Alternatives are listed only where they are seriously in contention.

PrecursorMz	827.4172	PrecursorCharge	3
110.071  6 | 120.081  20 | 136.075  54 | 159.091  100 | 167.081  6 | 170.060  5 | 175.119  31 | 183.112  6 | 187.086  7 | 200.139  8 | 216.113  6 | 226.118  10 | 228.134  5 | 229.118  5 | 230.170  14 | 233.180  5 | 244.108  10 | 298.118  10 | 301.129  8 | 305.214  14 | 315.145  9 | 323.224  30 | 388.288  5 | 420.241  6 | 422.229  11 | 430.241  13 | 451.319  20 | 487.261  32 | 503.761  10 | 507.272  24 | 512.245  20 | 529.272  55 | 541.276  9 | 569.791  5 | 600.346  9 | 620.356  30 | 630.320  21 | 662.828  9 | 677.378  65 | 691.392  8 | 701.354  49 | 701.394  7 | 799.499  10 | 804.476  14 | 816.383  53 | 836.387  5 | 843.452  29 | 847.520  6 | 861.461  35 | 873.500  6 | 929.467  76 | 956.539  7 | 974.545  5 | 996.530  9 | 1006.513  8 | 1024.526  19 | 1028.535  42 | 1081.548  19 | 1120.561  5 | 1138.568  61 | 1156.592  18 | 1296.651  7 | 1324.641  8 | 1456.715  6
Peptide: (tmtpro)-SDLGPSYGGWQVLDATPQER 99%
Share of listed intensity explained: 76% | Source protein: Protein-glutamine gamma-glutamyltransferase E (TGM3, Q08188) | Protein positions: 341-360 | Observed mass: 2479.230 Da
Matched peaks: 136.075 is imm(Y), 159.091 is imm(W), 175.119 is y1, 200.139 is QV-28 internal, 216.113 is GW-28 internal, 226.118 is PQ internal, 228.134 is QV internal, 229.118 is DL internal, 244.108 is GW internal, 301.129 is GGW internal, 305.214 is whole tag, 315.145 is WQ internal, 507.272 is b2, 512.245 is y4-17, 529.272 is y4, 569.791 is y10-18^2+, 620.356 is b3, 630.320 is y5, 662.828 is y11-18^2+, 677.378 is b4, 701.354 is y6, 816.383 is y7, 843.452 is b6-18, 861.461 is b6, 929.467 is y8, 996.530 is a7, 1006.513 is b7-18, 1024.526 is b7, 1028.535 is y9, 1081.548 is b8, 1120.561 is b9-18, 1138.568 is b9, 1156.592 is y10, 1296.651 is a10, 1324.641 is b10, 1456.715 is y13

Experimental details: Sample organism: Homo sapiens. Digestion: trypsin. Mass spectrometer Orbitrap Exploris 480, fragmentation HCD.